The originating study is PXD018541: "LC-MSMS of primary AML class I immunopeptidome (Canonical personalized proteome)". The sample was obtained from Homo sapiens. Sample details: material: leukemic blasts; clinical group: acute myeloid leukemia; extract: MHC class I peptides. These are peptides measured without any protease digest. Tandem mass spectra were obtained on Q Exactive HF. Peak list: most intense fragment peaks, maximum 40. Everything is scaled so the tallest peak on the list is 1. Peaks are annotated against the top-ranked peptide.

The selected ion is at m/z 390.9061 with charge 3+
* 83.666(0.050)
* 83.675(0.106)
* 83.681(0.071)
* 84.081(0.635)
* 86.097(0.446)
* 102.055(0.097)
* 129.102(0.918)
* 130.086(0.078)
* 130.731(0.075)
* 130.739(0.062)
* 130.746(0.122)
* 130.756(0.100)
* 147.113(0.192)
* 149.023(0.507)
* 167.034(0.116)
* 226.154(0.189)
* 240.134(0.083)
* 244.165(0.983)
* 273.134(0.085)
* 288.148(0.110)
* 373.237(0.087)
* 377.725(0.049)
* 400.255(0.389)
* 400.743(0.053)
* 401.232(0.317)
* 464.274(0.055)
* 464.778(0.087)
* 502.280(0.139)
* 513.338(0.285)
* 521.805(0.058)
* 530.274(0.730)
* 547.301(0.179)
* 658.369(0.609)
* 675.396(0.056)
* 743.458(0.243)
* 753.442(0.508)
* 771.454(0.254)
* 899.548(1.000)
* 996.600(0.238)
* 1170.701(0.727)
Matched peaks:
y1 +K 147.113
y2 +P 244.165
y4 +GV 400.255
y5 +L 513.338
b2 +RM 288.148
b3 +L 401.232
b4 +E 530.274
b5 +K 658.369
b6 +L 771.454
b8(2+) +GV 464.274
y1-H2O 129.102
y1-NH3 130.086
y2-H2O 226.154
b6-H2O 753.442
a3 373.237
a4 502.280
a6 743.458
precursor 1170.701
imm K-NH3 84.081
imm L/I 86.097
imm E 102.055
Leading candidate: RMLEKLGVPK (0.99)
Modified residues: none
Calculated monoisotopic mass: 1169.6954 Da
Mass error: +0.9 ppm
Share of listed intensity explained: 72%
Bond coverage: 7 of 9
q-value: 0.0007
Neutral mass: 1169.696 Da
Residues the ladder does not order: R1-M2, G7-V8